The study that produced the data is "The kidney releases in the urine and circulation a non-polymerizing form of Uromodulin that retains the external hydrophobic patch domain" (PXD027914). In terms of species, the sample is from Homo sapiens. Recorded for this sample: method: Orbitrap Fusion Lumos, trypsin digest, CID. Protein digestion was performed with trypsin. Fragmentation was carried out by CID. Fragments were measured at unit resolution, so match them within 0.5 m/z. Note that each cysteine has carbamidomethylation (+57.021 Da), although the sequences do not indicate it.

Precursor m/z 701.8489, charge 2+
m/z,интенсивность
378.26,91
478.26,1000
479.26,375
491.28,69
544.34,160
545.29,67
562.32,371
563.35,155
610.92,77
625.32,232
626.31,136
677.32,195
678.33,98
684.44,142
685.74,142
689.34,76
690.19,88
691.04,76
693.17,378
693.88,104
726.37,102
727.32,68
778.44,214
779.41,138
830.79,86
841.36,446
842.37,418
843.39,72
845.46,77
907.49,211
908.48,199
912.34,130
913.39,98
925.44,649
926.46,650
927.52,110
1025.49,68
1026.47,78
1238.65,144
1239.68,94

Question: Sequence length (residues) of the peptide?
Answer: Number of residues: 12.

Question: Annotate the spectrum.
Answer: [(478.26, "y(4)"), (625.32, "y(5)"), (726.37, "y(6)"), (841.36, "y(7)"), (912.34, "y(8)"), (1025.49, "y(9)"), (378.26, "b(3)"), (491.28, "b(4)"), (562.32, "b(5)"), (677.32, "b(6)"), (778.44, "b(7)"), (925.44, "b(8)"), (544.34, "b(5)-H2O"), (907.49, "b(8)-H2O"), (693.17, "precursor-H2O++"), (479.26, "y(4) isotope"), (563.35, "b(5) isotope"), (678.33, "b(6) isotope"), (779.41, "b(7) isotope")]

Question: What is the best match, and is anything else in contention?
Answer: TLYLADTFPTNF (prob. 99%)